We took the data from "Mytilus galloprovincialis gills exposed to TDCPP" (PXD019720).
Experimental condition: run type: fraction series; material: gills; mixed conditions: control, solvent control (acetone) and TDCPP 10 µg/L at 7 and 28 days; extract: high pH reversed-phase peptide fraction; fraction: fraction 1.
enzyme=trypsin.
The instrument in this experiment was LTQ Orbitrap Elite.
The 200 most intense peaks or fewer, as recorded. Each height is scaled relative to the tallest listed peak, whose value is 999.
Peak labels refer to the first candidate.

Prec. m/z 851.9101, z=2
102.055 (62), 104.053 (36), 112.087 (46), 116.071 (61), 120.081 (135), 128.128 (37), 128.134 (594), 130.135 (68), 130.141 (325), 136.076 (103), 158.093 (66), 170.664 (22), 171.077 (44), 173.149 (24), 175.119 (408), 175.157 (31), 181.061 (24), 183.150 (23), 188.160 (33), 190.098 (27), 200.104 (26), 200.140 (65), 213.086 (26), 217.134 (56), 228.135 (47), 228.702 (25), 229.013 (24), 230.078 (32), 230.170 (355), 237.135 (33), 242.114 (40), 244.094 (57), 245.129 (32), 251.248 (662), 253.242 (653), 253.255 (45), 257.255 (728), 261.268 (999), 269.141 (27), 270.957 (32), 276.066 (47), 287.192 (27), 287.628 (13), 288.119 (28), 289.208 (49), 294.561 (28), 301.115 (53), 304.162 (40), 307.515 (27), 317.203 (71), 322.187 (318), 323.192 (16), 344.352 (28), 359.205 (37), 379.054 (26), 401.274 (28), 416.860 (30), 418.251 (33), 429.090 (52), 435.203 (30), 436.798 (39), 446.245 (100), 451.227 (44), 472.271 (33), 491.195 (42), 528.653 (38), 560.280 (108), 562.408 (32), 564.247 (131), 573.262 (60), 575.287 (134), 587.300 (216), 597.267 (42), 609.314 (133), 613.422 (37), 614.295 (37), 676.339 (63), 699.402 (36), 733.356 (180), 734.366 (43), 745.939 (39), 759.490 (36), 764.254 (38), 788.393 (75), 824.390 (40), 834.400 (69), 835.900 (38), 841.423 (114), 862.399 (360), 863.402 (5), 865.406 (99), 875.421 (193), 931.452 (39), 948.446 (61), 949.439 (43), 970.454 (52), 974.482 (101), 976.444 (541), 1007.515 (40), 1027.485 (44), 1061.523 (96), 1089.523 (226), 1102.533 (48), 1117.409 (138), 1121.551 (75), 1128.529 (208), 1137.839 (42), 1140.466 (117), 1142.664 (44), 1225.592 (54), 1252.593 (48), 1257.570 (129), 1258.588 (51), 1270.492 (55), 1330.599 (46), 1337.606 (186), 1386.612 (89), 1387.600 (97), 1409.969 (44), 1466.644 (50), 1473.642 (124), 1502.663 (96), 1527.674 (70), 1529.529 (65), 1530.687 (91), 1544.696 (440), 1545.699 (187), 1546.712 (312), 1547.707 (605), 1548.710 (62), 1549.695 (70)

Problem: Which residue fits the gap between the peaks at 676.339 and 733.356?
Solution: The gap comes to 57.017. The residue that fits is glycine (G), residue mass 57.021.

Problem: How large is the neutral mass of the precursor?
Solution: 1701.806 Da [(m/z − 1.00728) × 2].

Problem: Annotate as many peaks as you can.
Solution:
tag reporter: 128.134
b7: 976.444
y1: 175.119
b6: 862.399
intact tag: 230.170
tag reporter: 130.141
y2: 322.187
b8: 1089.523
y9: 1128.529
b5: 733.356
immonium F: 120.081
b3: 575.287
y10: 1257.570
y6: 841.423
immonium Y: 136.076
b2: 446.245
y11: 1386.612
b1: 317.203
a6: 834.400
tag reporter: 130.135
y1-NH3: 158.093
b4: 676.339
immonium E: 102.055
a7: 948.446
GEN internal: 301.115
y7: 970.454
a1: 289.208
b9: 1252.593
immonium R-NH3: 112.087
y8: 1027.485
y3: 451.227
y4-NH3: 597.267
y6-NH3: 824.390
tag reporter: 128.128
y4: 614.295
a2: 418.251
ETG internal: 288.119
y2 isotope: 323.192
b6 isotope: 863.402

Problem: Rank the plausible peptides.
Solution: [TMT6plex]-SEETGENLYEFR (prob. 99%)
Probable second peptide in the scan: [TMT6plex]-GANDFMC[Carbamidomethyl]DEMER, charge 2, m/z 852.36; its peaks: y2 304.162, y3 435.203, b3 472.271, y4 564.247, b4 587.300, b5 734.366, b6 865.406, y8 1117.409, b8 1140.466